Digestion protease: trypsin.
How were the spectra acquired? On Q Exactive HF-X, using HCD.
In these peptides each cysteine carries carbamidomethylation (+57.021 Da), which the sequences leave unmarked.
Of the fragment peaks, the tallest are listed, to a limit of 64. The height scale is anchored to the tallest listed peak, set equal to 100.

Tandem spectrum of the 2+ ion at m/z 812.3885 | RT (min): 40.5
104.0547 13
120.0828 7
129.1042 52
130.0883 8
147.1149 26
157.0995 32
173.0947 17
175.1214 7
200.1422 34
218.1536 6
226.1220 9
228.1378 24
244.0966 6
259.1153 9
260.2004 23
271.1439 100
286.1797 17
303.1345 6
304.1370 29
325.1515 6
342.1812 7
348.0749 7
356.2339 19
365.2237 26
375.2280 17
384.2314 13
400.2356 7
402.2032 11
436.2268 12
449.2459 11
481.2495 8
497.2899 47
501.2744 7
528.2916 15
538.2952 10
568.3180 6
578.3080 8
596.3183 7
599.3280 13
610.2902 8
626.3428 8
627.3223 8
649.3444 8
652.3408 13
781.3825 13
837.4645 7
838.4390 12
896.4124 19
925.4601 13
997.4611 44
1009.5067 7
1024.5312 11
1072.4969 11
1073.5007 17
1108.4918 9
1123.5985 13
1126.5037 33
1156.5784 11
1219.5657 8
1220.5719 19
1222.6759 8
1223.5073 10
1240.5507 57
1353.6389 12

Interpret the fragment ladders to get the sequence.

Precursor (2+) at m/z 812.3885: neutral mass 1622.762 Da.

Start at 19.018 (water plus a proton) and follow the y series from the C-terminus:
y1 147.1149: +128.0971 = K
y2 260.2004: +113.0855 = L/I
y3 375.2280: +115.0276 = D
y4 538.2952: +163.0672 = Y
y5 652.3408: +114.0456 = N
y6 781.3825: +129.0417 = E
y7 896.4124: +115.0299 = D
y8 997.4611: +101.0487 = T
y9 1126.5037: +129.0426 = E
y10 1240.5507: +114.0470 = N
y11 1353.6389: +113.0882 = L/I
From the last y ion to the intact peptide (MH+): 270.13 = possibly N + R

b series | from N-terminus | start H+ (1.007):
b 157.0995: +156.0922 = possibly R, or G + V
b 271.1439: +114.0444 = N
b 384.2314: +113.0875 = L/I
b 627.3223: +243.0909 = possibly D + Q, or E + N, or G + W

That gives [156.0922]NLNETDENYDLK; these steps do not settle the rest. I and L are not distinguished.

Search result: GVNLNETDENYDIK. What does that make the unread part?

GV weighs 156.090, for the gap of 156.0922.
Whole peptide: calculated 1622.742 Da, measured 1622.762.

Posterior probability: 99%
Ions assigned: 129.1042 = a2, 130.0883 = y1-NH3, 147.1149 = y1, 157.0995 = b2, 200.1422 = int NL-CO, 228.1378 = int NL, 244.0966 = int NE, 260.2004 = y2, 271.1439 = b3, 342.1812 = int NLN, 356.2339 = a4, 375.2280 = y3, 384.2314 = b4, 481.2495 = b5-NH3, 538.2952 = y4, 610.2902 = b6-NH3, 627.3223 = b6, 652.3408 = y5, 781.3825 = y6, 896.4124 = y7, 997.4611 = y8, 1108.4918 = y9-H2O, 1126.5037 = y9, 1240.5507 = y10, 1353.6389 = y11
Looks chimeric with: TAMVFGQM(+15.99)NEPPGAR, charge 2, m/z 811.39; its peaks: 173.0947 = b2, 175.1214 = y1, 304.1370 = b3, 400.2356 = y4, 497.2899 = y5, 1072.4969 = y10, 1219.5657 = y11